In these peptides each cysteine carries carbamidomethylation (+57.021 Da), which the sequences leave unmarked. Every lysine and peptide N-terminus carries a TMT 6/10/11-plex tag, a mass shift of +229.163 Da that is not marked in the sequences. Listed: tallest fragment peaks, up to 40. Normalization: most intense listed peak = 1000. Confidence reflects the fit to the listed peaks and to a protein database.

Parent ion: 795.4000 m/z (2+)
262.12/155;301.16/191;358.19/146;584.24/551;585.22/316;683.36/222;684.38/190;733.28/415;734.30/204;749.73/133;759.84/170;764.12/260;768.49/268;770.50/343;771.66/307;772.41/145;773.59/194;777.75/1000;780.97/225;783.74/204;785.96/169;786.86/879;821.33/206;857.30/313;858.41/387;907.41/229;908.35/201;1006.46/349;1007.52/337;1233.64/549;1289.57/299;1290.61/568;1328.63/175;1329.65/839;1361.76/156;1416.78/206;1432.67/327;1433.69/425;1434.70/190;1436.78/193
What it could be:
1) AGPEVSSPGTSESR (confidence 0.99)
Molecular formula: C62[13C]4H109N18[15N]O26
Theoretical neutral mass: 1588.7896 Da
Precursor mass error: -2.6 ppm
Share of listed intensity explained: 35%
Bonds covered: 7 of 13
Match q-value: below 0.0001
From protein: Adenosine 5'-monophosphoramidase HINT3 (Hint3, Q8K3P7)
Residues: 22-35
Taxon: Rattus norvegicus
Precursor neutral mass: 1588.785 Da
Residues the ladder does not order: P3-E4, P8-E12, S13-R14
Annotation: 262.12 y2 | 733.28 y7 | 907.41 y9 | 1006.46 y10 | 1289.57 y13 | 301.16 b1 | 358.19 b2 | 584.24 b4 | 683.36 b5 | 770.50 b6 | 857.30 b7 | 1328.63 b12 | 786.86 precursor-18^2+ | 734.30 y7 iso1

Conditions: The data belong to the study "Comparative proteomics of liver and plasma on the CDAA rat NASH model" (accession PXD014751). The sample comes from Rattus norvegicus. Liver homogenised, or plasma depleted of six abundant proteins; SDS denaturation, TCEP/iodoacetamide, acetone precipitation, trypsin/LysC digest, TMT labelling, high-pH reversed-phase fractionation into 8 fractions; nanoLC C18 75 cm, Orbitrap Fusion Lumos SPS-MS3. The sample: strain: Han Wistar (RjHan:WI); time: 12 weeks on diet; diet: CDAA and CSAA animals mixed in one TMT plex. For digestion, trypsin was used. Run on Orbitrap Fusion Lumos, fragmented with CID. Fragment tolerance: 0.5 m/z.